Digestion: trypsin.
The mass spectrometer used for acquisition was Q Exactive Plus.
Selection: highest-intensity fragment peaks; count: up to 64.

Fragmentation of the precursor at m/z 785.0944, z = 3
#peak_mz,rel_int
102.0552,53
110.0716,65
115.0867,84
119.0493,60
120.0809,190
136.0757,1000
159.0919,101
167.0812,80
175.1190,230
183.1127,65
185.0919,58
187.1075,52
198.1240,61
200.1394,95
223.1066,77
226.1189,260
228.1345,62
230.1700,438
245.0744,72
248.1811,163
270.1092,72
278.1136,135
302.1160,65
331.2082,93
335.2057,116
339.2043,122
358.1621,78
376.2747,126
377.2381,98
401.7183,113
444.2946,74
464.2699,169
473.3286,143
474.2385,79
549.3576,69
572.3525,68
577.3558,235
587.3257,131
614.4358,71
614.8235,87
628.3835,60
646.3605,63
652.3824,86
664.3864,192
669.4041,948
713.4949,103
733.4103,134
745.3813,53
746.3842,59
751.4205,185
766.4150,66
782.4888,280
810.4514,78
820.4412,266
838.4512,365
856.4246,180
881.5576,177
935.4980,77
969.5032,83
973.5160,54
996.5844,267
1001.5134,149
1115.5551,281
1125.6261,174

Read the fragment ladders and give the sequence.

The 3+ precursor at m/z 785.0944 corresponds to a neutral mass of 2352.261 Da.

y series, read from the C-terminus, beginning at water plus a proton (19.018):
y1 175.1190: +156.1012 = R
y ion 331.2082: +156.0892 = a mass that would fit R, or G + V
y ion 444.2946: +113.0864 = L/I
y ion 572.3525: +128.0579 = Q
y ion 669.4041: +97.0516 = P
y ion 782.4888: +113.0847 = L/I
y ion 881.5576: +99.0688 = V
y ion 996.5844: +115.0268 = D
y ion 1125.6261: +129.0417 = E
Remainder from the last y ion to MH+: 1227.64 = residues not identified by this step

The b ions, taken from the N-terminus, build up from a proton (1.007):
b1 377.2381: +376.2308 = F with the terminal +229.16
b2 464.2699: +87.0318 = S
b3 577.3558: +113.0859 = L/I
b4 664.3864: +87.0306 = S
b5 751.4205: +87.0341 = S
b6 838.4512: +87.0307 = S
b7 1001.5134: +163.0622 = Y
b8 1115.5551: +114.0417 = N

b 1115.5551 plus y 1125.6261 differs from the neutral mass plus two protons by 113.09 = L/I

From these steps alone: (+229.16)-FSLSSSYNLEDVLPQL(156.0892 Da)R. L stands for leucine or isoleucine, which have the same mass.

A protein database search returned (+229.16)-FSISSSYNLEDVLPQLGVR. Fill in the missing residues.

GV weighs 156.090, for the gap of 156.0892.
Its calculated mass is 2352.253 Da, and the precursor gives 2352.261.

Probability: 99%
Assigned peaks: 136.08 = Imm-Y, 669.40 = y6, 230.17 = intact tag, 838.45 = b6, 1115.56 = b8, 782.49 = y7, 996.58 = y9, 820.44 = b6-H2O, 226.12 = internal PQ, 577.36 = b3, 175.12 = y1, 664.39 = b4, 120.08 = Imm-F, 751.42 = b5, 881.56 = y8, 1125.63 = y10, 464.27 = b2, 1001.51 = b7, 278.11 = internal YN, 733.41 = b5-H2O, 339.20 = internal LPQ, 335.21 = y6(2+), 377.24 = b1, 200.14 = internal NL-CO, 331.21 = y3, 652.38 = y6-NH3, 358.16 = internal LED, 810.45 = a6, 444.29 = y4, 245.07 = internal ED, 549.36 = a3, 572.35 = y5, 228.13 = internal NL, 198.12 = internal PQ-CO, 973.52 = a7, 102.06 = Imm-E